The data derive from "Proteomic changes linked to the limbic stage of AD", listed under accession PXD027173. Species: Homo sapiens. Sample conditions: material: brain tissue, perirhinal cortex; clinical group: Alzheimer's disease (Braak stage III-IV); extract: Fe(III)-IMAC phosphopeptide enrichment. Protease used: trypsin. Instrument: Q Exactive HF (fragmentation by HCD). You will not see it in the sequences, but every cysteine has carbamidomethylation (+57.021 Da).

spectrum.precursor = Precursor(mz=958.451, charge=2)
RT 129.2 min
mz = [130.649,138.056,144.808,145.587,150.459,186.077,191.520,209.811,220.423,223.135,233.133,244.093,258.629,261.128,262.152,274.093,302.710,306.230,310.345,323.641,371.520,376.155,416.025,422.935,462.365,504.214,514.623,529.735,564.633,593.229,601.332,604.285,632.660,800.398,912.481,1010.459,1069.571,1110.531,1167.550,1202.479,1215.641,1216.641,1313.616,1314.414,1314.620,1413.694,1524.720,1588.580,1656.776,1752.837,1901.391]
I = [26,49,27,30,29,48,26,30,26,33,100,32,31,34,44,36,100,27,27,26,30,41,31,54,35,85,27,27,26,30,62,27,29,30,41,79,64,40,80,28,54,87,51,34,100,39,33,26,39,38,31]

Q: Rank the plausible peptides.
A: M(ox)IDQVFGVLES(ph)PELSR
Posterior probability: 0.99

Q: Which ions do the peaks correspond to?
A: 233.133 = a2, 261.128 = b2, 262.152 = y2, 376.155 = b3, 504.214 = b4, 601.332 = y5, 912.481 = y8-H3PO4, 1010.459 = y8, 1215.641 = y11-H3PO4, 1313.616 = y11

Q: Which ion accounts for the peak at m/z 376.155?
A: m/z 376.155 corresponds to b3, i.e. the first 3 residues (MID), charge 1+.

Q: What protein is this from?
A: Centrosomal protein of 170 kDa protein B (CEP170B, Q9Y4F5), residues 587 to 602.

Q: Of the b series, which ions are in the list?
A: b2, b3 and b4.